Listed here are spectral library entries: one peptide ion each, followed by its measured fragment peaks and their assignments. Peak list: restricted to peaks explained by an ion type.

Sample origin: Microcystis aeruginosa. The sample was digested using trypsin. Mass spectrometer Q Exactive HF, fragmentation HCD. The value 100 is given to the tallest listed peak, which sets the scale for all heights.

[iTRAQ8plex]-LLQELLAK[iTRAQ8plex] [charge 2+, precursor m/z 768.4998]
101.071 7 "immonium Q"
305.209 44 "cleaved tag"
371.190 10 "LQE internal"
390.298 16 "a1"
418.293 100 "b1"
451.315 73 "y1"
484.273 3 "LQEL internal"
503.381 4 "a2"
522.351 25 "y2"
531.379 38 "b2"
631.441 3 "a3"
635.434 10 "y3"
659.443 17 "b3"
748.516 8 "y4"
760.477 8 "a4"
788.475 30 "b4"
877.564 3 "y5"
901.566 20 "b5"
987.606 8 "y6-H2O"
988.594 12 "y6-NH3"
1005.608 4 "y6"
1014.653 16 "b6"
1085.664 10 "b7"
1118.701 14 "y7"
Est. probability: 0.99